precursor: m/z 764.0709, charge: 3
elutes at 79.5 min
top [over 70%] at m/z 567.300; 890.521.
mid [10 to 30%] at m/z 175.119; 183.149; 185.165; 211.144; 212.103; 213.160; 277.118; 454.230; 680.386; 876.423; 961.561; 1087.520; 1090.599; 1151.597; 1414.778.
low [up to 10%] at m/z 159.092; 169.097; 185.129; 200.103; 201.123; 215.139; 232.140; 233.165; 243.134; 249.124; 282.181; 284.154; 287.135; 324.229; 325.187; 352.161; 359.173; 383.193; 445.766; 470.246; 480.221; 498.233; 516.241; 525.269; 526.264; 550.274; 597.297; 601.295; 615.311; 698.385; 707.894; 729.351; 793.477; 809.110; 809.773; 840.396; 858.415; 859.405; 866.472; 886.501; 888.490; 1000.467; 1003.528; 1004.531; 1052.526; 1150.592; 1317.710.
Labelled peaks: 169.10 [internal AP], 175.12 [y1], 183.15 [internal PL-28], 200.10 [b3], 211.14 [internal PL], 212.10 [internal PN], 215.14 [internal IE-28], 243.13 [internal IE], 282.18 [internal APL], 284.15 [y5^2], 287.14 [b4], 324.23 [internal PLI], 325.19 [internal PNI], 359.17 [internal NFP], 445.77 [y8^2], 454.23 [internal PNIE], 470.25 [y4], 498.23 [b7-18], 516.24 [b7], 525.27 [internal PNIEA], 550.27 [y5-17], 567.30 [y5], 597.30 [b8-18], 615.31 [b8], 680.39 [y6], 707.89 [y13^2], 729.35 [b9], 793.48 [y7], 858.42 [b10-18], 859.41 [b10-17], 876.42 [b10], 890.52 [y8], 961.56 [y9], 1087.52 [b12], 1090.60 [y10], 1414.78 [y13]
Potential peptides:
- AGASTGAVNFPNIEAPLIPGTHR	99%
Mods: none | Chemical formula: C101H160N30O31 | Theoretical neutral mass: 2289.1866 Da | Mass error: +1.9 ppm | Cleavages seen: 15 of 22 | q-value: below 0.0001 | Protein match: D-3-phosphoglycerate dehydrogenase (serA, Q1CYP3) | Organism: Myxococcus xanthus | Precursor neutral mass: 2289.191 Da

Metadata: organism=Myxococcus xanthus DK 1622. Experimental condition: strain: DK1622 derivative. The sample was digested using trypsin. The experiment used Q Exactive as its mass spectrometer.